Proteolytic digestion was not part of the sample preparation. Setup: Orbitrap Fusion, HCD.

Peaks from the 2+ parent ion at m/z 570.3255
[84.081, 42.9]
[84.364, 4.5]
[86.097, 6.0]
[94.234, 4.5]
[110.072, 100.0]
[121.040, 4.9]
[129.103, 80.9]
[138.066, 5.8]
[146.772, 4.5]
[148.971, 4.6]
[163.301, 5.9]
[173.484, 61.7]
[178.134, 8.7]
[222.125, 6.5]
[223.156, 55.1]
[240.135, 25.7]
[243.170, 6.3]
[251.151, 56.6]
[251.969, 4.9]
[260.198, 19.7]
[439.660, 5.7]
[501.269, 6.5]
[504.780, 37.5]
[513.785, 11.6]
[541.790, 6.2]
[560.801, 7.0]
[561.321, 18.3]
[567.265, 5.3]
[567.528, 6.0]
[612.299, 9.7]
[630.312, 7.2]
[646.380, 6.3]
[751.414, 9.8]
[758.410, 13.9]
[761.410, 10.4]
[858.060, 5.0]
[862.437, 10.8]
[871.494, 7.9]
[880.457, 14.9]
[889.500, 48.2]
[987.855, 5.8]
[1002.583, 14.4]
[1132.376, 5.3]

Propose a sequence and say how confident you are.
1. HLKDEKEKL (confident)

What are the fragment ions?
mz,ion
84.081,imm. K-NH3
86.097,imm. L/I
110.072,imm. H
223.156,a2
243.170,y2-NH3
251.151,b2
260.198,y2
501.269,internal KDEK
504.780,b8++
561.321,precursor-H2O++
646.380,y5
751.414,b6
761.410,y6
871.494,y7-H2O
880.457,b7
889.500,y7
1002.583,y8

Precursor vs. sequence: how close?
The deviation from the calculated m/z of 570.3246 is +1.6 ppm.

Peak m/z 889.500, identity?
m/z 889.500 is assigned as y7, that is, the last 7 residues (KDEKEKL), charge 1+.